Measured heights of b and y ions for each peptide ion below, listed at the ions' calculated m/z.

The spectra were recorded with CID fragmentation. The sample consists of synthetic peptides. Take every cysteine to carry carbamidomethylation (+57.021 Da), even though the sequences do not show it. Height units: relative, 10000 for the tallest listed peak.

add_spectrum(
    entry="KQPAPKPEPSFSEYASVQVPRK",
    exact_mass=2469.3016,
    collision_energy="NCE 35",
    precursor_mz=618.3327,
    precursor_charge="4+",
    mz=[200.637, 213.129, 242.826, 250.171, 257.161, 271.836, 292.836, 303.214, 314.200, 325.703, 354.198, 354.214, 363.735, 374.229, 400.267, 403.221, 407.251, 421.895, 425.251, 432.231, 438.751, 442.769, 470.917, 487.277, 499.335, 522.303, 524.301, 530.793, 532.279, 553.279, 575.293, 582.290, 588.822, 604.327, 607.644, 627.394, 632.338, 650.342, 650.398, 657.999, 682.693, 691.021, 706.372, 712.364, 723.372, 726.462, 747.451, 749.388, 775.406, 781.409, 793.896, 797.915, 813.494, 829.415, 862.436, 872.931, 876.494, 884.531, 910.963, 922.465, 973.547, 975.010, 986.494, 1023.536, 1047.595, 1059.055, 1060.579, 1084.555, 1107.581, 1162.605, 1171.611, 1176.637, 1207.647, 1263.669, 1294.679, 1410.738, 1423.722, 1594.822],
    rel_int=[7, 29, 4, 19, 988, 444, 14, 114, 260, 84, 69, 69, 455, 112, 2854, 66, 1050, 23, 591, 29, 653, 671, 198, 83, 2761, 361, 1523, 122, 2489, 576, 217, 9365, 393, 242, 2698, 4448, 935, 1560, 1560, 25, 2031, 237, 1783, 4480, 65, 1298, 167, 765, 8833, 4424, 2554, 10000, 2397, 2241, 555, 2140, 368, 1161, 6851, 800, 29, 213, 821, 1453, 346, 87, 41, 3, 41, 97, 3, 172, 7, 68, 6, 10, 18, 12],
    annotation=["y3²⁺", "b4²⁺", "y6³⁺", "y4²⁺", "b2", "y7³⁺", "b8³⁺", "y2", "y5²⁺", "b6²⁺", "b10³⁺", "b3", "y6²⁺", "b7²⁺", "y3", "b11³⁺", "y7²⁺", "y11³⁺", "b4", "b12³⁺", "b8²⁺", "y8²⁺", "y12³⁺", "b9²⁺", "y4", "b5", "y9²⁺", "b10²⁺", "y14³⁺", "b15³⁺", "y15³⁺", "b16³⁺", "y10²⁺", "b11²⁺", "y16³⁺", "y5", "y11²⁺", "y17³⁺", "b6", "b18³⁺", "y18³⁺", "b19³⁺", "y19³⁺", "b13²⁺", "b20³⁺", "y6", "b7", "y13²⁺", "b21³⁺", "y21³⁺", "b14²⁺", "y14²⁺", "y7", "b15²⁺", "y15²⁺", "b16²⁺", "b8", "y8", "y16²⁺", "b17²⁺", "b9", "y17²⁺", "b18²⁺", "y18²⁺", "y9", "y19²⁺", "b10", "b20²⁺", "y20²⁺", "b21²⁺", "y21²⁺", "y10", "b11", "y11", "b12", "y12", "b13", "y14"]
)

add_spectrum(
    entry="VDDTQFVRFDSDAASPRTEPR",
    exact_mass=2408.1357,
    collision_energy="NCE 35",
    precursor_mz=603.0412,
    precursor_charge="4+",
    mz=[175.119, 201.111, 215.103, 220.126, 252.477, 272.172, 281.487, 330.130, 367.188, 378.212, 396.199, 401.214, 421.728, 431.177, 434.541, 457.246, 481.241, 483.564, 502.262, 550.278, 554.775, 559.236, 568.620, 612.288, 636.634, 651.308, 655.804, 670.317, 706.304, 713.318, 713.331, 745.682, 748.836, 755.416, 770.696, 784.355, 805.373, 827.871, 842.448, 852.427, 876.397, 913.485, 954.448, 961.474, 984.522, 1069.493, 1099.549, 1108.542, 1155.541, 1223.569, 1310.601, 1425.628],
    rel_int=[231, 27, 2423, 24, 22, 10000, 7, 1635, 473, 129, 273, 130, 410, 1898, 110, 914, 1606, 233, 162, 2529, 493, 1591, 3560, 3904, 381, 3381, 1913, 577, 1519, 4258, 4258, 396, 809, 333, 1082, 1157, 2295, 789, 19, 110, 119, 21, 613, 373, 67, 6, 4, 89, 9, 83, 32, 23],
    annotation=["y1", "y3²⁺", "b2", "y5³⁺", "y6³⁺", "y2", "y7³⁺", "b3", "y10³⁺", "y6²⁺", "y11³⁺", "y3", "y7²⁺", "b4", "y12³⁺", "y8²⁺", "b8²⁺", "y13³⁺", "y4", "y10²⁺", "b9²⁺", "b5", "y15³⁺", "b10²⁺", "b17³⁺", "y12²⁺", "b11²⁺", "b18³⁺", "b6", "b12²⁺", "b19³⁺", "b20³⁺", "b13²⁺", "y6", "y20³⁺", "b14²⁺", "b7", "b15²⁺", "y7", "y15²⁺", "b16²⁺", "y8", "b17²⁺", "b8", "y9", "b19²⁺", "y10", "b9", "y20²⁺", "b10", "b11", "b12"]
)

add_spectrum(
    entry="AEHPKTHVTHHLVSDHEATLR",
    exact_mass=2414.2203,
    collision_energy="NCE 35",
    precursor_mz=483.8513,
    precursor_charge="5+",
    mz=[175.119, 188.436, 195.129, 201.087, 218.103, 222.119, 230.648, 267.805, 282.150, 288.203, 295.169, 300.828, 310.154, 332.674, 338.146, 343.177, 363.698, 380.197, 389.251, 401.204, 425.883, 426.558, 435.199, 450.738, 460.288, 463.578, 464.728, 496.600, 501.262, 505.927, 514.262, 525.611, 538.950, 563.294, 569.791, 570.804, 584.636, 589.330, 609.640, 618.319, 638.321, 639.333, 652.654, 661.017, 664.341, 693.368, 694.863, 707.863, 726.389, 744.397, 758.387, 782.068, 801.400, 807.921, 841.416, 845.426, 876.450, 900.469, 913.956, 926.974, 928.448, 978.477, 1001.516, 1027.517, 1140.601],
    rel_int=[577, 7, 170, 497, 13, 29, 38, 78, 71, 443, 234, 180, 69, 102, 1794, 93, 2261, 278, 1591, 972, 1669, 10000, 714, 2081, 5566, 6167, 2708, 713, 219, 1904, 6797, 229, 1765, 1130, 5249, 5962, 692, 3154, 1214, 1234, 2788, 1511, 161, 803, 237, 681, 360, 56, 269, 129, 230, 34, 682, 148, 124, 1313, 43, 35, 13, 73, 213, 12, 35, 65, 22],
    annotation=["y1", "b5³⁺", "y3²⁺", "b2", "b4²⁺", "b6³⁺", "y4²⁺", "b7³⁺", "b5²⁺", "y2", "y5²⁺", "b8³⁺", "y8³⁺", "b6²⁺", "b3", "y9³⁺", "y6²⁺", "b10³⁺", "y3", "b7²⁺", "b11³⁺", "y11³⁺", "b4", "b8²⁺", "y4", "b12³⁺", "y8²⁺", "b13³⁺", "b9²⁺", "y13³⁺", "y9²⁺", "b14³⁺", "y14³⁺", "b5", "b10²⁺", "y10²⁺", "y15³⁺", "y5", "b16³⁺", "y16³⁺", "b11²⁺", "y11²⁺", "b17³⁺", "y17³⁺", "b6", "y18³⁺", "b12²⁺", "y12²⁺", "y6", "b13²⁺", "y13²⁺", "y20³⁺", "b7", "y14²⁺", "y7", "b15²⁺", "y15²⁺", "b8", "b16²⁺", "y16²⁺", "y8", "b17²⁺", "b9", "y9", "y10"]
)

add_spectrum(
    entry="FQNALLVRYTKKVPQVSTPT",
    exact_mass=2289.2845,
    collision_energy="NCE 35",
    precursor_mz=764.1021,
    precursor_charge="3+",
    mz=[217.118, 276.134, 318.166, 390.177, 405.198, 461.214, 504.266, 553.311, 574.298, 593.346, 603.835, 632.325, 667.883, 674.877, 687.382, 729.378, 731.930, 781.464, 786.451, 802.462, 828.446, 829.991, 859.004, 894.020, 915.546, 942.552, 943.554, 951.065, 956.541, 987.070, 1008.086, 1037.594, 1084.636, 1105.615, 1185.684, 1206.663, 1334.758, 1348.747, 1462.853, 1561.921, 1603.917, 1658.974],
    rel_int=[212, 261, 108, 50, 16, 91, 22, 32, 54, 29, 62, 30, 108, 217, 77, 407, 529, 767, 39, 163, 70, 66, 236, 324, 501, 73, 1455, 296, 128, 1149, 1862, 10000, 38, 58, 12, 118, 115, 9, 9, 31, 1, 1],
    annotation=["y2", "b2", "y3", "b3", "y4", "b4", "y5", "b9²⁺", "b5", "y11²⁺", "b10²⁺", "y6", "b11²⁺", "y12²⁺", "b6", "y7", "b12²⁺", "b13²⁺", "b7", "y14²⁺", "y8", "b14²⁺", "y15²⁺", "b15²⁺", "y16²⁺", "b8", "b16²⁺", "y17²⁺", "y9", "b17²⁺", "y18²⁺", "b18²⁺", "y10", "b9", "y11", "b10", "b11", "y12", "b12", "b13", "y14", "b14"]
)

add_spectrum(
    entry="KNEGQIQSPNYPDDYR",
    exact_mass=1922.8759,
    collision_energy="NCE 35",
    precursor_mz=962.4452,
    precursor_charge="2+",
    mz=[338.182, 372.188, 429.209, 443.225, 453.209, 520.228, 557.268, 568.236, 630.304, 665.289, 670.352, 678.831, 684.315, 736.344, 748.344, 776.855, 793.858, 798.410, 828.352, 841.376, 875.389, 885.442, 898.398, 942.395, 982.495, 1039.448, 1096.538, 1126.480, 1254.539, 1259.601, 1356.654, 1367.623, 1471.681, 1495.681, 1552.703, 1586.708, 1681.745, 1749.771, 1795.788],
    rel_int=[6006, 308, 280, 55, 1636, 27, 388, 105, 44, 6606, 1439, 52, 107, 76, 38, 159, 33, 1930, 1741, 105, 159, 2661, 3774, 667, 127, 8662, 1122, 8008, 3162, 4612, 110, 2881, 2236, 272, 2566, 10000, 959, 580, 493],
    annotation=["y2", "b3", "b4", "b8²⁺", "y3", "y8²⁺", "b5", "y4", "b11²⁺", "y5", "b6", "b12²⁺", "y11²⁺", "b13²⁺", "y12²⁺", "y13²⁺", "b14²⁺", "b7", "y6", "y14²⁺", "b15²⁺", "b8", "y15²⁺", "y7", "b9", "y8", "b10", "y9", "y10", "b11", "b12", "y11", "b13", "y12", "y13", "b14", "y14", "b15", "y15"]
)

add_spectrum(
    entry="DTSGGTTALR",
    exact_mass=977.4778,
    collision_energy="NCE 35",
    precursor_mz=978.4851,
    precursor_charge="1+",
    mz=[288.203, 359.240, 418.157, 460.288, 561.336, 618.357, 620.252, 675.378, 691.289, 762.410, 804.373, 863.458],
    rel_int=[14, 84, 40, 101, 91, 135, 57, 195, 151, 304, 67, 10000],
    annotation=["y2", "y3", "b5", "y4", "y5", "y6", "b7", "y7", "b8", "y8", "b9", "y9"]
)

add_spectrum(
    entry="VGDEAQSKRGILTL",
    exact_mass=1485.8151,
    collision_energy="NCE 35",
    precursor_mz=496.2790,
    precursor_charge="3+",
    mz=[157.097, 233.150, 272.124, 346.234, 401.167, 444.287, 472.204, 508.317, 516.339, 543.835, 571.302, 600.262, 608.356, 627.844, 665.870, 672.440, 678.367, 687.294, 694.381, 815.389, 887.567, 1086.663, 1141.596],
    rel_int=[156, 167, 117, 30, 108, 133, 39, 78, 6, 640, 205, 132, 500, 1022, 4441, 17, 2201, 214, 10000, 7, 2, 1, 2],
    annotation=["b2", "y2", "b3", "y3", "b4", "y8²⁺", "b5", "y9²⁺", "y5", "y10²⁺", "b11²⁺", "b6", "y11²⁺", "b12²⁺", "y12²⁺", "y6", "b13²⁺", "b7", "y13²⁺", "b8", "y8", "y10", "b11"]
)

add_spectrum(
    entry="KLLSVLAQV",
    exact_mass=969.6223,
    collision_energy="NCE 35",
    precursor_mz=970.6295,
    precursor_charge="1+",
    mz=[317.182, 355.270, 430.266, 442.302, 529.334, 541.371, 616.366, 654.455, 725.492, 729.451, 842.535, 853.551],
    rel_int=[33, 348, 101, 218, 82, 2218, 175, 4043, 8228, 199, 263, 10000],
    annotation=["y3", "b3", "y4", "b4", "y5", "b5", "y6", "b6", "b7", "y7", "y8", "b8"]
)

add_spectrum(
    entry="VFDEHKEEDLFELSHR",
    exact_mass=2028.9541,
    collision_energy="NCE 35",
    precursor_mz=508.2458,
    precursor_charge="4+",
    mz=[156.593, 171.436, 175.119, 200.109, 214.450, 247.144, 256.651, 263.473, 301.168, 312.178, 314.640, 321.172, 339.510, 362.171, 377.165, 378.687, 382.524, 394.706, 399.210, 425.539, 443.209, 451.248, 468.237, 491.214, 508.762, 512.294, 513.923, 544.591, 565.243, 573.283, 573.602, 619.288, 621.786, 628.273, 641.337, 695.320, 701.852, 756.367, 759.841, 770.381, 788.405, 816.383, 834.902, 859.899, 885.410, 892.416, 901.489, 928.429, 1014.453, 1016.516, 1129.480, 1145.559, 1242.564, 1274.601, 1402.696],
    rel_int=[133, 37, 760, 470, 30, 2338, 1617, 226, 53, 2922, 127, 638, 95, 933, 469, 266, 400, 1783, 7173, 142, 421, 1638, 1185, 1184, 6, 1740, 2588, 270, 1418, 1462, 1462, 636, 2239, 966, 4033, 3977, 973, 222, 10000, 494, 1104, 1349, 250, 141, 152, 97, 161, 16, 121, 35, 67, 96, 35, 44, 4],
    annotation=["y2²⁺", "y4³⁺", "y1", "y3²⁺", "y5³⁺", "b2", "y4²⁺", "y6³⁺", "y7³⁺", "y2", "b5²⁺", "y5²⁺", "y8³⁺", "b3", "b9³⁺", "b6²⁺", "y9³⁺", "y6²⁺", "y3", "y10³⁺", "b7²⁺", "y7²⁺", "y11³⁺", "b4", "y8²⁺", "y4", "y12³⁺", "b13³⁺", "b9²⁺", "y9²⁺", "b14³⁺", "b15³⁺", "b10²⁺", "b5", "y5", "b11²⁺", "y11²⁺", "b6", "b12²⁺", "y12²⁺", "y6", "b13²⁺", "y13²⁺", "b14²⁺", "b7", "y14²⁺", "y7", "b15²⁺", "b8", "y8", "b9", "y9", "b10", "y10", "y11"]
)

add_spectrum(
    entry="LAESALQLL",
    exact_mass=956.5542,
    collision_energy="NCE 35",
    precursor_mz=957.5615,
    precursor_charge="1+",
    mz=[314.171, 373.245, 401.203, 472.240, 486.329, 557.366, 585.324, 644.398, 713.383, 773.440, 826.467, 844.477],
    rel_int=[90, 174, 76, 812, 342, 423, 2595, 414, 5859, 555, 10000, 289],
    annotation=["b3", "y3", "b4", "b5", "y4", "y5", "b6", "y6", "b7", "y7", "b8", "y8"]
)

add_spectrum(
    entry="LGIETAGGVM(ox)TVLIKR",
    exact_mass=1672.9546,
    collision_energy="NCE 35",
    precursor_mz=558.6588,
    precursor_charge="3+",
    mz=[171.113, 175.119, 265.195, 284.197, 303.214, 365.253, 413.239, 416.298, 438.770, 488.305, 514.287, 516.815, 529.382, 580.845, 585.324, 628.450, 631.368, 642.346, 695.890, 699.367, 729.498, 750.429, 752.432, 780.943, 798.436, 876.534, 945.471, 975.602, 1032.623, 1046.519, 1089.645, 1145.587, 1160.682, 1258.671, 1371.755],
    rel_int=[177, 127, 32, 814, 120, 78, 1371, 242, 271, 186, 601, 926, 568, 4075, 932, 144, 8647, 247, 10000, 48, 243, 75, 2428, 4861, 61, 131, 42, 26, 19, 33, 54, 19, 3, 19, 4],
    annotation=["b2", "y1", "y4²⁺", "b3", "y2", "y6²⁺", "b4", "y3", "y7²⁺", "y8²⁺", "b5", "y9²⁺", "y4", "y11²⁺", "b6", "y5", "y12²⁺", "b7", "y13²⁺", "b8", "y6", "b15²⁺", "y14²⁺", "y15²⁺", "b9", "y7", "b10", "y8", "y9", "b11", "y10", "b12", "y11", "b13", "b14"]
)

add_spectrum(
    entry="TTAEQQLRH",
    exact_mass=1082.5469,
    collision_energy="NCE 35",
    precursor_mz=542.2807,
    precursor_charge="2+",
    mz=[156.077, 203.103, 274.140, 277.164, 312.178, 341.193, 403.182, 405.714, 425.262, 441.233, 464.746, 491.757, 531.241, 553.320, 659.299, 681.379, 772.384, 810.422, 881.459, 928.485, 982.506],
    rel_int=[1526, 828, 270, 54, 4148, 516, 1245, 952, 2820, 9761, 676, 2563, 486, 2749, 631, 4705, 721, 2847, 4004, 10000, 67],
    annotation=["y1", "b2", "b3", "y4²⁺", "y2", "y5²⁺", "b4", "y6²⁺", "y3", "y7²⁺", "b8²⁺", "y8²⁺", "b5", "y4", "b6", "y5", "b7", "y6", "y7", "b8", "y8"]
)